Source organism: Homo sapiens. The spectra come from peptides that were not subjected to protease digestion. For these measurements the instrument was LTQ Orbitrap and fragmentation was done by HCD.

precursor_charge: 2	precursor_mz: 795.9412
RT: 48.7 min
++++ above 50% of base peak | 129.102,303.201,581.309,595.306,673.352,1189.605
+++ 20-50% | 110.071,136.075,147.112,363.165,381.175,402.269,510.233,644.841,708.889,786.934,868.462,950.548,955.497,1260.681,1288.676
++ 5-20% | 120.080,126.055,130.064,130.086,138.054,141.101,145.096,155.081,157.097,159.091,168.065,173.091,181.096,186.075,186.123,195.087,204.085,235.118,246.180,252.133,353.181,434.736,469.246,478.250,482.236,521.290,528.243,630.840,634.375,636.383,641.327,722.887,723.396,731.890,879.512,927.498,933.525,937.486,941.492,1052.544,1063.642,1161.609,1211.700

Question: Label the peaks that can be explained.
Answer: 147.112 y1, 246.180 y2, 303.201 y3, 402.269 y4, 636.383 y6, 879.512 y8, 950.548 y9, 1063.642 y10, 381.175 b4, 528.243 b5, 641.327 b6, 868.462 b8, 434.736 b8^2, 955.497 b9, 478.250 b9^2, 1052.544 b10, 1189.605 b11, 595.306 b11^2, 1288.676 b12, 644.841 b12^2, 673.352 b13^2, 722.887 b14^2, 129.102 y1-18, 130.086 y1-17, 933.525 y9-17, 363.165 b4-18, 510.233 b5-18, 937.486 b9-18, 469.246 b9-18^2, 181.096 a2, 252.133 a3, 353.181 a4, 927.498 a9, 1161.609 a11, 1260.681 a12, 786.934 parent-18^2, 145.096 int AT-28, 155.081 int AT-18, 157.097 int VG, 173.091 int AT, 235.118 int PH, 110.071 Imm-H, 120.080 Imm-F

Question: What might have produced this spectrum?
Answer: [Gln->pyro-Glu]-QPATFLARSPHVGVK, very high

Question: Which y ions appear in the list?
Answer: y1, y2, y3, y4, y6, y8, y9 and y10.